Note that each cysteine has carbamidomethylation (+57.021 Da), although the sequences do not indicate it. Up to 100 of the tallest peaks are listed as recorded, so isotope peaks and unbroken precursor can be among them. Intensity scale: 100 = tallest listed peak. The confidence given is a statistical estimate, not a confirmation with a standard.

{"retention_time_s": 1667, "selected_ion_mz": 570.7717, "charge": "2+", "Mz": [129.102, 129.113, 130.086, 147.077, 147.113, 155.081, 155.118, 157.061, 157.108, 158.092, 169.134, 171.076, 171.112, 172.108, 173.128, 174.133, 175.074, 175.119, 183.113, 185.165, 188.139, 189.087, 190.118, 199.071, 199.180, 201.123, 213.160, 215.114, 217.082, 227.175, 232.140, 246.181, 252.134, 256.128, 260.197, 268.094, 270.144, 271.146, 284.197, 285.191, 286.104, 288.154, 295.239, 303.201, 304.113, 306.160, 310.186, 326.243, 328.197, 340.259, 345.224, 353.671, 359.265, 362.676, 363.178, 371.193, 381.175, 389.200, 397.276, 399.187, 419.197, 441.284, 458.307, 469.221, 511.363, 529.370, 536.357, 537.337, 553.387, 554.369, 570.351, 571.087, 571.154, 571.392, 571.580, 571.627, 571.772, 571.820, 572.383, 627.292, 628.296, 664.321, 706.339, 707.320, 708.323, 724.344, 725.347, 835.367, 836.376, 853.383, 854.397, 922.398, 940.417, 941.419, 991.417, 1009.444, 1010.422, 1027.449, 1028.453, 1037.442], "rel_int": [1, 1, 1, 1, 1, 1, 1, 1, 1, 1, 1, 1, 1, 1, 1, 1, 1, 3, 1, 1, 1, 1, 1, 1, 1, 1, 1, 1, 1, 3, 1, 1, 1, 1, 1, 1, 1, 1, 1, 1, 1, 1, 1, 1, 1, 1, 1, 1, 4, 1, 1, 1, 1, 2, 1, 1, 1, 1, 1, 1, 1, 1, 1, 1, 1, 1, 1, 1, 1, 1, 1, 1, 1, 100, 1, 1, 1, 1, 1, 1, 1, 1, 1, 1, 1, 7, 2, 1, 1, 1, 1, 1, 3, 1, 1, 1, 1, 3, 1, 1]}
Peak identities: 175.119: y1 +R, 306.160: y2 +M, 469.221: y3 +Y, 627.292: y5 +GT, 724.344: y6 +P, 362.676: y6(2+), 853.383: y7 +E, 940.417: y8 +S, 1027.449: y9 +S, 201.123: b2 +IS, 288.154: b3 +S, 157.108: y1-H2O, 158.092: y1-NH3, 706.339: y6-H2O, 707.320: y6-NH3, 353.671: y6-H2O(2+), 922.398: y8-H2O, 1009.444: y9-H2O, 1010.422: y9-NH3, 183.113: b2-H2O, 270.144: b3-H2O, 399.187: b4-H2O, 173.128: a2, 155.081: internal PG, 189.087: internal SE-CO, 199.071: internal SE-H2O, 217.082: internal SE, 256.128: internal PGT, 286.104: internal SSE-H2O, 304.113: internal SSE, 129.113: imm. R, 174.133: a2+i, 271.146: b3-H2O+i, 363.178: y6(2+)+i, 628.296: y5+i, 708.323: y6-NH3+i, 725.347: y6+i, 941.419: y8+i, 1028.453: y9+i
Candidate: ISSEPGTYMR
Reliability: 99%
Elemental formula: C48H77N13O17S | Precursor error: +0.6 ppm | Share of listed intensity explained: 21% | Bonds covered: 8 of 9 | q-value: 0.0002 | Order taken from the database: G6-T7

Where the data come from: The digestion used trypsin. The mass spectrometer used was Orbitrap Exploris 480, with HCD as the fragmentation method.